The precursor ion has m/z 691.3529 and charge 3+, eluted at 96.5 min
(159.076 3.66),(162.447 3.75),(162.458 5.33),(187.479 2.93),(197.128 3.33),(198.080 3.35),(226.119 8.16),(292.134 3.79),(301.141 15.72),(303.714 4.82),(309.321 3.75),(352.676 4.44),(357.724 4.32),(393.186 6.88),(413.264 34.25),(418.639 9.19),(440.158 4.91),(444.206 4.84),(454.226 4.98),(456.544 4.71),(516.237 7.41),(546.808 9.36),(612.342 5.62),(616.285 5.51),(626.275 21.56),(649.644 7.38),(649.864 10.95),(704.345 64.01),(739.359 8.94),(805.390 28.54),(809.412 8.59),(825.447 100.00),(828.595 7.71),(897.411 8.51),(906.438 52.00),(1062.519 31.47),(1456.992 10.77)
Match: SAPQIDGDLIGVTTPEETTK
Posterior probability: 90%
Modified residues: none; Formula: C88H146N22O35; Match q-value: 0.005; Observed mass: 2071.037 Da; Residues whose order the peaks leave open: S1-A2, P3-I10, G11-V12, P15-K20
Fragment annotation: 159.076 (b2); 352.676 (y6²⁺); 454.226 (int. PQID); 626.275 (int. PQIDGD); 704.345 (y6); 805.390 (y7); 906.438 (y8); 1062.519 (y10)

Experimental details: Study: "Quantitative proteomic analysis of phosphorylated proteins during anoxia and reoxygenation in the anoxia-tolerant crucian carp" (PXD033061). The biological material was derived from Carassius carassius. The sample: material: brain; extract: phosphopeptides (TiO2 enrichment). Cleavage enzyme: trypsin. Mass spectrometer: Q Exactive.